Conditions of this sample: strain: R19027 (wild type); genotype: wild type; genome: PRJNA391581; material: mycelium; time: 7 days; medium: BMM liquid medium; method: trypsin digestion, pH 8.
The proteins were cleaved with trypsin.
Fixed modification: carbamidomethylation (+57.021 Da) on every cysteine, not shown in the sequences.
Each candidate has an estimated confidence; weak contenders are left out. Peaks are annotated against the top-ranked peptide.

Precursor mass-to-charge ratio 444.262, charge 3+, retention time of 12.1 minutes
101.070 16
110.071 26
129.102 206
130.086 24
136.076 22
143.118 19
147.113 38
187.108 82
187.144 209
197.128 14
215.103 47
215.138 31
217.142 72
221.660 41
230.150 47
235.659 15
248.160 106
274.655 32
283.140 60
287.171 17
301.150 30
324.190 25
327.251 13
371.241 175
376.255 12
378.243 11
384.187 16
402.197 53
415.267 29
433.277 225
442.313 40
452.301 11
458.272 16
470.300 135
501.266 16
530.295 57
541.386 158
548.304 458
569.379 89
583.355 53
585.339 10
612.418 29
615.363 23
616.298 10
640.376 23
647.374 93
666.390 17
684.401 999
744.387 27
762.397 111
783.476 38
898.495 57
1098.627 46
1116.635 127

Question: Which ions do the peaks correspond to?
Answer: y1 +K = 147.113, y2 +T = 248.160, y3 +K = 376.255, y4 +G = 433.277, y4++ = 217.142, y5 +D = 548.304, y5++ = 274.655, y6 +V = 647.374, y6++ = 324.190, y7 +D = 762.397, y10 +RVV = 1116.635, y11++ +I = 615.363, b2 +TI = 215.138, b3 +R = 371.241, b4++ +V = 235.659, b5 +V = 569.379, b6 +D = 684.401, b7 +V = 783.476, b8 +D = 898.495, y1-H2O = 129.102, y1-NH3 = 130.086, y2-H2O = 230.150, y4-H2O = 415.267, y5-H2O = 530.295, y7-H2O = 744.387, y10-H2O = 1098.627, b2-H2O = 197.128, b4-H2O = 452.301, b6-H2O = 666.390, a2 = 187.144, a5 = 541.386, VD-CO internal = 187.108, VD internal = 215.103, GKT internal = 287.171, DGK internal = 301.150, DGKT internal = 402.197

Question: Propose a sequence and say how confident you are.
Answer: TIRVVDVDGKTK
Chance of being right: 99%

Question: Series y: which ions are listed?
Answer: y1, y2, y3, y4, y5, y6, y7, y10 and y11.

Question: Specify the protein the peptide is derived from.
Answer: tyrosinase (SMACR_01459, A0A8S8ZTB1), residues 244 to 255.

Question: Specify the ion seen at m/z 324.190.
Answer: The peak at m/z 324.190 belongs to y6++, i.e. the last 6 residues (VDGKTK), charge 2+.

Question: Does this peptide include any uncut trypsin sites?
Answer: Missed after R3 and K10; count 2.